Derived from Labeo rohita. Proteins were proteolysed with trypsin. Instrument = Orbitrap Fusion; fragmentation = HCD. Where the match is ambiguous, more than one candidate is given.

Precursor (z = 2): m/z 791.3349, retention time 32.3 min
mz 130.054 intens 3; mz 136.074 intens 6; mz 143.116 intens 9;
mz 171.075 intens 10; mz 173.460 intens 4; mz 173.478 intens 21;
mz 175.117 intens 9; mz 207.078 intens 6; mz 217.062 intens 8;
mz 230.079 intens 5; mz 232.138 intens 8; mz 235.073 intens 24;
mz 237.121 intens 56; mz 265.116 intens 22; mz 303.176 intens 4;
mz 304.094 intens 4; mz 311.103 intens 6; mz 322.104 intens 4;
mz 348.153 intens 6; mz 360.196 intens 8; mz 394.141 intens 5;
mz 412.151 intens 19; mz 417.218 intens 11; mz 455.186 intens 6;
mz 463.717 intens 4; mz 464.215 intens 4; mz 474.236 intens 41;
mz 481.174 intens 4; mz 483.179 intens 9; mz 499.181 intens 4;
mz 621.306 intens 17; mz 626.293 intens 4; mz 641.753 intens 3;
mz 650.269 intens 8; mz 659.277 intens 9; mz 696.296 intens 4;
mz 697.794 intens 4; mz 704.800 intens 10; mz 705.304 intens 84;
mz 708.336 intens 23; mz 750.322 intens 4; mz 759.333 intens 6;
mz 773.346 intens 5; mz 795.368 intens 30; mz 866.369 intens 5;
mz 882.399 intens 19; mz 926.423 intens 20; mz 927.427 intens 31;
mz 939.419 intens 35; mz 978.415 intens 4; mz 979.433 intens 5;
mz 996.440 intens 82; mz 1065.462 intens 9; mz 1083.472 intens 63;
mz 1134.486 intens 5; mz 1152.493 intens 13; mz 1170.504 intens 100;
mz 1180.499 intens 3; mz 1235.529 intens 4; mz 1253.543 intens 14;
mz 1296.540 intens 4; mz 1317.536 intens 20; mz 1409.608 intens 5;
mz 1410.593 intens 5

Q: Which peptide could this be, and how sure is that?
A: TYM[Oxidation]SSGGSSSFGGGAGR
Conf.: very strong

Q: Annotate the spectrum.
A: 136.074: imm. Y, 175.117: y1, 207.078: int M[Oxidation]S-CO, 217.062: int M[Oxidation]S-H2O, 232.138: y2, 235.073: int M[Oxidation]S, 237.121: a2, 265.116: b2, 303.176: y3, 304.094: int M[Oxidation]SS-H2O, 311.103: int YM[Oxidation], 322.104: int M[Oxidation]SS, 348.153: b3-CH4SO, 360.196: y4, 394.141: b3-H2O, 412.151: b3, 417.218: y5, 474.236: y6, 481.174: b4-H2O, 499.181: b4, 621.306: y7, 650.269: y15-H2O^2, 659.277: y15^2, 708.336: y8, 759.333: prec-CH4SO^2, 795.368: y9, 882.399: y10, 939.419: y11, 996.440: y12, 1065.462: y13-H2O, 1083.472: y13, 1152.493: y14-H2O, 1170.504: y14, 1253.543: y15-CH4SO, 1317.536: y15

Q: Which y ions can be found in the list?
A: y1, y2, y3, y4, y5, y6, y7, y8, y9, y10, y11, y12, y13, y14 and y15.

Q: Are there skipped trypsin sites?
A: No site was missed.

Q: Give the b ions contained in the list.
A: b2, b3 and b4.